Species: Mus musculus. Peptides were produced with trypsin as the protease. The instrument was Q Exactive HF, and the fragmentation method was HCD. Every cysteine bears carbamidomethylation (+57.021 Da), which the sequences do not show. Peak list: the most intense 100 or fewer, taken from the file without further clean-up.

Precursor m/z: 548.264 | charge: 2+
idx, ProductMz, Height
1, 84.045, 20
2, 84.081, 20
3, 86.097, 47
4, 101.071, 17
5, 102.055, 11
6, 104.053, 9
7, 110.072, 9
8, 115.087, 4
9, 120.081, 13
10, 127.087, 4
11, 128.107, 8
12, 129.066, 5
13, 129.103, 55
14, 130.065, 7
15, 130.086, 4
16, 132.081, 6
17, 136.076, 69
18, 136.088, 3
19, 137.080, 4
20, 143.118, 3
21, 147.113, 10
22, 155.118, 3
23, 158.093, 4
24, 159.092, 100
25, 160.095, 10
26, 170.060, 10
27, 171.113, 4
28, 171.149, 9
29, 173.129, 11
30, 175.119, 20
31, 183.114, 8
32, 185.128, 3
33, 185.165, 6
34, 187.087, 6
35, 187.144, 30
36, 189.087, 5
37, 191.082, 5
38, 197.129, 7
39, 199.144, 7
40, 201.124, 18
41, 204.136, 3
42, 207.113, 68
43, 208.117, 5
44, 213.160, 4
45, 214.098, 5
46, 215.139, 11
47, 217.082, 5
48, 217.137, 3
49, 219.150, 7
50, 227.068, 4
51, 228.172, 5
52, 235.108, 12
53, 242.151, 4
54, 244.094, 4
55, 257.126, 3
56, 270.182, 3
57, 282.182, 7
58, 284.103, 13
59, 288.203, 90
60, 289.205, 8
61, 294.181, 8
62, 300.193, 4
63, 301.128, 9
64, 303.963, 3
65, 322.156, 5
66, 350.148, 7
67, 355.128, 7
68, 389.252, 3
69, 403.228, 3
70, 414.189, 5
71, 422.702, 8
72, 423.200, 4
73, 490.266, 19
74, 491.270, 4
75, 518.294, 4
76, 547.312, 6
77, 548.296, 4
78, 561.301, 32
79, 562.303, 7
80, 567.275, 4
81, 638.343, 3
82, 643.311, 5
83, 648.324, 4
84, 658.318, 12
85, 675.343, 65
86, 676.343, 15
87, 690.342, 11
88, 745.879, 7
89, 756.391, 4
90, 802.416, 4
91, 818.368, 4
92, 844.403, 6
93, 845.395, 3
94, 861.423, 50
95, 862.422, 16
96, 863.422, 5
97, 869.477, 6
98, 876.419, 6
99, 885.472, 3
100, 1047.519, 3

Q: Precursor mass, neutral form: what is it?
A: Using (m/z − 1.00728) × 2, the mass is 1094.513 Da.

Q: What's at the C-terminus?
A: Arginine [R].

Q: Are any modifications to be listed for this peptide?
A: No.

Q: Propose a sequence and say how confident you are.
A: AYWNASDLR (confidence 0.99)

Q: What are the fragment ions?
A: Imm-L/I at 86.097, Imm-Y at 136.076, Imm-Y iso1 at 137.080, y1-NH3 at 158.093, Imm-W at 159.092, Imm-W iso1 at 160.095, y1 at 175.119, a2 at 207.113, a2 iso1 at 208.117, b2 at 235.108, y2 at 288.203, y2 iso1 at 289.205, WN internal at 301.128, YW-CO internal at 322.156, YW internal at 350.148, y3 at 403.228, y7-NH3^2+ at 422.702, y7-NH3^2+ iso1 at 423.200, y4 at 490.266, y4 iso1 at 491.270, y5 at 561.301, y5 iso1 at 562.303, y6-NH3 at 658.318, y6 at 675.343, y6 iso1 at 676.343, y7-NH3 at 844.403, y7 at 861.423, y7 iso1 at 862.422, y7 iso2 at 863.422
Probable second peptide in the scan: VTVVLGAQWGDEGKGK, charge 3, m/z 548.63; its peaks: y1 at 147.113, b2 at 201.124, y2 at 204.136, b3 at 300.193, y4 at 389.252, y5 at 518.294, y7 at 690.342, y8 at 876.419